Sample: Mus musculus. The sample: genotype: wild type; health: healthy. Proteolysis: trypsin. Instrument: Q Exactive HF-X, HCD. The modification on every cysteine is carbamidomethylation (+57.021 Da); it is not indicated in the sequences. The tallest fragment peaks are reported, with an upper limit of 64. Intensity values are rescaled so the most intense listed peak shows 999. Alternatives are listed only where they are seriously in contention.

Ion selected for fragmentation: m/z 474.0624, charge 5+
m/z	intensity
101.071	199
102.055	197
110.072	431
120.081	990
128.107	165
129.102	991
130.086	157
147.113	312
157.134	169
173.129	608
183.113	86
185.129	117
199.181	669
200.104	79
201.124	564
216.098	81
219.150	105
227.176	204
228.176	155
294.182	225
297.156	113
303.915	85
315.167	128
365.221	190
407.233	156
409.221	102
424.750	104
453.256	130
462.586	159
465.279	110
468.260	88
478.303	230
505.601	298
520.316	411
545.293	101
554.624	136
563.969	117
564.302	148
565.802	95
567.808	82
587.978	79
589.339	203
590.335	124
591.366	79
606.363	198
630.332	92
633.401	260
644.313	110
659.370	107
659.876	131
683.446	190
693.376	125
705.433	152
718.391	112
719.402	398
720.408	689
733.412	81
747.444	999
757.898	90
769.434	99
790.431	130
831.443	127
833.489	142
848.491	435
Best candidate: VKFVHTSVHGVGHEFVQLAFK
P(correct): 90%
Monoisotopic mass: 2365.2695 Da
Precursor mass error: +2.6 ppm
Bonds covered: 8 of 20
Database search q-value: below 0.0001
Source protein: Phosphopentomutase (Pgm2, Q7TSV4)
Precursor neutral mass: 2365.276 Da
Stretches of unproven order: V1-H13
Interpreted peaks: Imm-Q = 101.071, Imm-E = 102.055, Imm-H = 110.072, Imm-F = 120.081, y1-H2O = 129.102, y1-NH3 = 130.086, y1 = 147.113, y3++ = 183.113, y2 = 294.182, y3 = 365.221, b13+++ = 462.586, y4 = 478.303, b14+++ = 505.601, b15+++ = 554.624, y5-NH3 = 589.339, y5 = 606.363, b17+++ = 630.332, b13++ = 693.376, y6 = 705.433, b14++ = 757.898